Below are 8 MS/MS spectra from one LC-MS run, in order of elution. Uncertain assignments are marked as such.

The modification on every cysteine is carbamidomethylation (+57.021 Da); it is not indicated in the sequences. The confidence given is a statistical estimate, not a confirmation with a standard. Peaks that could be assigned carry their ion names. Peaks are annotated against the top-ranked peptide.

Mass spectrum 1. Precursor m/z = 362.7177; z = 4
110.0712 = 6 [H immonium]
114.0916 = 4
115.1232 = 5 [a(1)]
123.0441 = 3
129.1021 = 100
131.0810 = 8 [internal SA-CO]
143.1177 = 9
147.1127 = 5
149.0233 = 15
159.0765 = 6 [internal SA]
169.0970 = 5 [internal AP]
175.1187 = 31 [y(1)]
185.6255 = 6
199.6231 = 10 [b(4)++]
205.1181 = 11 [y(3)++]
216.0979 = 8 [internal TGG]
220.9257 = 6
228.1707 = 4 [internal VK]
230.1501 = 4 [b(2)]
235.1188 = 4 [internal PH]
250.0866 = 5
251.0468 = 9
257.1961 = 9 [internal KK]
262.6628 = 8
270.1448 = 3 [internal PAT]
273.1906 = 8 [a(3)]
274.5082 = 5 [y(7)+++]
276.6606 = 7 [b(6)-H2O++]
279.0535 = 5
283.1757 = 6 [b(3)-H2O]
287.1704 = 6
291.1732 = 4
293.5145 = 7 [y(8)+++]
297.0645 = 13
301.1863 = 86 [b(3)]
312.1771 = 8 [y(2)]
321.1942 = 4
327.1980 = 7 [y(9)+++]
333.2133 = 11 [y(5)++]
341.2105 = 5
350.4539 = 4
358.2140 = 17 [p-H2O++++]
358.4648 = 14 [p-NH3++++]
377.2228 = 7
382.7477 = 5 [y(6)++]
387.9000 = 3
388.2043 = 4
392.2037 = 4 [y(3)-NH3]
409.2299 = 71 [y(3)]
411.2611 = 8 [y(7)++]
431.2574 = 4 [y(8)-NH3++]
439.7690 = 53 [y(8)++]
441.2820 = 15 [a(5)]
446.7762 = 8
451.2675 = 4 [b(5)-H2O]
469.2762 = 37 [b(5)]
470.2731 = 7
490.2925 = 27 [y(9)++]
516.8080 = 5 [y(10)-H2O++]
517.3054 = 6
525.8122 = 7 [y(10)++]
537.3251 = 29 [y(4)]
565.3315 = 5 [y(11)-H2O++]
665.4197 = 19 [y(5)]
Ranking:
1) K(+14.02)SAPATGGVKKPHR: moderate

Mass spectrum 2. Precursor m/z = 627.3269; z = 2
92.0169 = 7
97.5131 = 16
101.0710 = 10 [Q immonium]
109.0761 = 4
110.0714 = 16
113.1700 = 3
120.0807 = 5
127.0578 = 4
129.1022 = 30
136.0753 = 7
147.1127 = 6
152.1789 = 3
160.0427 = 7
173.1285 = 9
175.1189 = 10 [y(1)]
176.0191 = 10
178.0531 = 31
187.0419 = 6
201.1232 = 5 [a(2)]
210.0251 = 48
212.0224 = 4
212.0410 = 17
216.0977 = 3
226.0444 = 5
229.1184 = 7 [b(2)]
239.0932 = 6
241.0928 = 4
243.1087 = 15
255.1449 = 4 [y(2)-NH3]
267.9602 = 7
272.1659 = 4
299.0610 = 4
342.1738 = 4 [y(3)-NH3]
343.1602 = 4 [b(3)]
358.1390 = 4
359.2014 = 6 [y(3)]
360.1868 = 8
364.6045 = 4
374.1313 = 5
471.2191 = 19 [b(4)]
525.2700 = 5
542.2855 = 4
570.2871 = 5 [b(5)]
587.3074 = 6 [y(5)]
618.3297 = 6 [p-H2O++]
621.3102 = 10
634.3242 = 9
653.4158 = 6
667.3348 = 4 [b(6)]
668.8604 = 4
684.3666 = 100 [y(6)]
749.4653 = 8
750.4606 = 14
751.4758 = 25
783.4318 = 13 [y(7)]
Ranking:
1) LDNQVPVESPR: very high
PTMs: none; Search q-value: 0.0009; Protein: Small ribosomal subunit protein mS29 (DAP3, P51398); Species: Homo sapiens; Termini: one end was not made by the enzyme

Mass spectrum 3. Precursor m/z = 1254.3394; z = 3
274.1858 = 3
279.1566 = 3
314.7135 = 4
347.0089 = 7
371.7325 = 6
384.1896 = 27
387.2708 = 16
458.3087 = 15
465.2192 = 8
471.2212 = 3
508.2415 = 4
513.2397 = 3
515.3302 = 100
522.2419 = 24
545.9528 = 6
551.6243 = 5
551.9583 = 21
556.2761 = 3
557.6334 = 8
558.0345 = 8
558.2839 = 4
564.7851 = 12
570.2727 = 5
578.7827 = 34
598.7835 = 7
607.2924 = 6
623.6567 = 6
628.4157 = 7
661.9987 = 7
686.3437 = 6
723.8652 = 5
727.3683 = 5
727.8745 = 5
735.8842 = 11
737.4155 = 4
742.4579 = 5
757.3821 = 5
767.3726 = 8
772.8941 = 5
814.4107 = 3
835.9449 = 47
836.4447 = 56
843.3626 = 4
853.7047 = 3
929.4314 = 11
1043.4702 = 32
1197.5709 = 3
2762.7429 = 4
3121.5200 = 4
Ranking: no confident match

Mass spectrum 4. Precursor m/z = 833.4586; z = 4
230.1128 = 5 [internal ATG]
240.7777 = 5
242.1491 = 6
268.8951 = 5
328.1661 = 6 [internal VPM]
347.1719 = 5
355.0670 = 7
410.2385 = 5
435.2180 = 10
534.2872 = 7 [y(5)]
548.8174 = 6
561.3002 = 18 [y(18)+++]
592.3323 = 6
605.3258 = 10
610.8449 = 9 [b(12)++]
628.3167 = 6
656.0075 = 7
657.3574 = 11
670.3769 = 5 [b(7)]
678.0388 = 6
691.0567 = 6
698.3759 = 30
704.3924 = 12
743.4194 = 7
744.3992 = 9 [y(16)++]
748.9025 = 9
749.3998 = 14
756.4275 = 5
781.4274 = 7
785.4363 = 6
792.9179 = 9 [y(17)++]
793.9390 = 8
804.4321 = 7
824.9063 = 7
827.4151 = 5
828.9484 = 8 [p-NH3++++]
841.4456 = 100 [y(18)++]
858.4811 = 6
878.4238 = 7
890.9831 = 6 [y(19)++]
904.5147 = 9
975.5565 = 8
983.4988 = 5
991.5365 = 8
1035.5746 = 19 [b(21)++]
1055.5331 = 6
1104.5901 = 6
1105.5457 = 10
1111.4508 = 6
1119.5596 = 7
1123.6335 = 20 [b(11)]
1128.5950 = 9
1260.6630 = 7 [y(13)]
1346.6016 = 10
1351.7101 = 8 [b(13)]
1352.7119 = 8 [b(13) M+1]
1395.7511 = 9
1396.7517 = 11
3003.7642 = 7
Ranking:
1) AAILETAPKEVPMVVVPPVGAKGNTPATGTTQGK as its M+1 isotope: high
PTMs: none; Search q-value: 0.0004; Protein: Ribosome-binding protein 1 (RRBP1, Q9P2E9); Species: Homo sapiens

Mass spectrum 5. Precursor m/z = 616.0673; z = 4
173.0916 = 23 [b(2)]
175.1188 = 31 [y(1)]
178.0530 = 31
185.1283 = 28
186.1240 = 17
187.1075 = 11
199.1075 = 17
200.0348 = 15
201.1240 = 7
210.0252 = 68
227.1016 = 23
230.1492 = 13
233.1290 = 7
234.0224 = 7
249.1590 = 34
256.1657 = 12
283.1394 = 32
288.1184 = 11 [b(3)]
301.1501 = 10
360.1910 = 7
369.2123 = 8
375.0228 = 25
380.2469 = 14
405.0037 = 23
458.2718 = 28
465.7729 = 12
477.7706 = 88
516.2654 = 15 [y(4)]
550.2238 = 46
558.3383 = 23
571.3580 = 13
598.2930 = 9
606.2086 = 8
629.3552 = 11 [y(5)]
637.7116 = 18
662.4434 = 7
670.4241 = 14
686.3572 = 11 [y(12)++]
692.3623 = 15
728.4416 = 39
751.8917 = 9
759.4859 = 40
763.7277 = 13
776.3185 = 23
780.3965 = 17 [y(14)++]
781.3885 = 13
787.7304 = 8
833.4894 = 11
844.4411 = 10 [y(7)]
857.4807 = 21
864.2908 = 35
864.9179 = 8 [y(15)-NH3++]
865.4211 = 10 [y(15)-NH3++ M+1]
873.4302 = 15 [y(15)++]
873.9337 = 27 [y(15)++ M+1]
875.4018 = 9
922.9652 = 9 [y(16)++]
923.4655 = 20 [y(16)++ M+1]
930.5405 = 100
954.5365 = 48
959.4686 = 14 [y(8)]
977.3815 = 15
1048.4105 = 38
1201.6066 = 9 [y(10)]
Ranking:
1) TADVTKVWGMGLNKDSQLGFHR as its M+1 isotope: high
PTMs: none; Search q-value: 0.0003; Protein: RCC1-like G exchanging factor-like protein (RCC1L, Q96I51); Species: Homo sapiens

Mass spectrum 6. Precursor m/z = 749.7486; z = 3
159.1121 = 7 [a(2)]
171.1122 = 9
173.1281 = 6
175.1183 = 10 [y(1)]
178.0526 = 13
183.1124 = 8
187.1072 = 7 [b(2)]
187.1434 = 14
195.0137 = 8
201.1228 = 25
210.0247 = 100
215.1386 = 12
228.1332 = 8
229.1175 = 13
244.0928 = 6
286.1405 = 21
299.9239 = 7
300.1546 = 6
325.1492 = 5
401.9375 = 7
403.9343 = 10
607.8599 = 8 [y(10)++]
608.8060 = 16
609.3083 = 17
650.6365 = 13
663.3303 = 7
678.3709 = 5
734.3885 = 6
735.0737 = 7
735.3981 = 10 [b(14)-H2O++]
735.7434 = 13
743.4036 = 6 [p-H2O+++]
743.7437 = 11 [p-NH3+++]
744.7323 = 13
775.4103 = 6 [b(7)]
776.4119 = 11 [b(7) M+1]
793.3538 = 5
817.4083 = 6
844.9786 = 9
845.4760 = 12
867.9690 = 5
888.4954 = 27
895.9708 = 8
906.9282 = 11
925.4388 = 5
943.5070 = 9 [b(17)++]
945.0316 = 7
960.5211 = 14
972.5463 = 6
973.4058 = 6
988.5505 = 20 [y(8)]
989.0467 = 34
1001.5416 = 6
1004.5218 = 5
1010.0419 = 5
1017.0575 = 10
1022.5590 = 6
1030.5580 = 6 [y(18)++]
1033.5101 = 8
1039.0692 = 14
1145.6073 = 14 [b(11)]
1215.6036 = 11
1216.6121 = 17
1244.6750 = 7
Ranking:
1) SVVARFDAGELITQRELVSR as its M+1 isotope: moderate

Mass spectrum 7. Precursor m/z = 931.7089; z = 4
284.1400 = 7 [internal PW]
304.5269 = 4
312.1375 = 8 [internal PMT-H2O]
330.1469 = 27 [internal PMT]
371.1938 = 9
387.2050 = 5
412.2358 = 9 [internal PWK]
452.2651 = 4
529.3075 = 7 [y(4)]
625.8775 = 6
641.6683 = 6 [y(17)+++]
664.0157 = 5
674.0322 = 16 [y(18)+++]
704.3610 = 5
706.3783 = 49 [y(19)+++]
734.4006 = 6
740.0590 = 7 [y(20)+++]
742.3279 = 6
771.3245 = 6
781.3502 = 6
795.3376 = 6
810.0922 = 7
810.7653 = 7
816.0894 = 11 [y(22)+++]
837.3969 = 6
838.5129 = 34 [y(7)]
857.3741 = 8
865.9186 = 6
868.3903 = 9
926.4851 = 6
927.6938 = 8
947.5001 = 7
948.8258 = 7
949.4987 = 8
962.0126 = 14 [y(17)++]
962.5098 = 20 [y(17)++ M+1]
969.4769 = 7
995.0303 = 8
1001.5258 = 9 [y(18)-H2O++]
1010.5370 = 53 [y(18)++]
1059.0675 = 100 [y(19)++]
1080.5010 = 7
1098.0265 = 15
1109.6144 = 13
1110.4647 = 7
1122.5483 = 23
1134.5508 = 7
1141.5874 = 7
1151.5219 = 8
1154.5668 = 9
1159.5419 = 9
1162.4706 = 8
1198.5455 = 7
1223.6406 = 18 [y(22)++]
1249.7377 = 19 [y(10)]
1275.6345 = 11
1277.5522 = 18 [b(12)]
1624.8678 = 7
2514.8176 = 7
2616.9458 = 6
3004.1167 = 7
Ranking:
1) AVSYDDTLEDPAPMTPPPSDMGSVPWKPVIPERK as its M+1 isotope: low

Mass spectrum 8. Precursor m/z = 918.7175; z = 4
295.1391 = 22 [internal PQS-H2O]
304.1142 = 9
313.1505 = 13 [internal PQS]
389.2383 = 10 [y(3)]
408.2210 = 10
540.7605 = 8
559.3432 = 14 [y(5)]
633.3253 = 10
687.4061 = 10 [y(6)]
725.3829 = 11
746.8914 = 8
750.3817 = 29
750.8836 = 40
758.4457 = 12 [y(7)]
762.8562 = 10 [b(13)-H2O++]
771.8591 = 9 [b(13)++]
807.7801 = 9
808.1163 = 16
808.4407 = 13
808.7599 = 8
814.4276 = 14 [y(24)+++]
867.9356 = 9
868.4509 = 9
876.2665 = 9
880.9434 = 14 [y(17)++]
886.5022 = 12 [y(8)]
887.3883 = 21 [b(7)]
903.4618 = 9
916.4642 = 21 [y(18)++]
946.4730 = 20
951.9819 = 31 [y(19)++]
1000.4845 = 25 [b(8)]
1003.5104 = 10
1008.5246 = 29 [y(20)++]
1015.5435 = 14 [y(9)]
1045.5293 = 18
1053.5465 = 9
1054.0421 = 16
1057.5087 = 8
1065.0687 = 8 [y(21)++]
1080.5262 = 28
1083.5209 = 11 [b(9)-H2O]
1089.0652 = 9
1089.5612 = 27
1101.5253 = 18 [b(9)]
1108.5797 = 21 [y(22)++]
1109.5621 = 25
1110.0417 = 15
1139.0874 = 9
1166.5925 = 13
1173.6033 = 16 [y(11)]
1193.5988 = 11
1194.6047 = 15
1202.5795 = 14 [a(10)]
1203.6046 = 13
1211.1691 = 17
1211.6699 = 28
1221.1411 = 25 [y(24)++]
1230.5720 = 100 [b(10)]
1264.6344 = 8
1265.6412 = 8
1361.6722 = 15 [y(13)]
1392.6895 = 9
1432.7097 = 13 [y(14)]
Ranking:
1) VWSRNEDITEPQSILAAAEKAGMSAEQAQGLLEK as its M+1 isotope: very high
PTMs: none; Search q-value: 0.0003; Protein: Glutathione S-transferase kappa 1 (GSTK1, Q9Y2Q3); Species: Homo sapiens

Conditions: The study's record names Homo sapiens and Mus musculus. The peptides result from digestion with trypsin. Run on Q Exactive.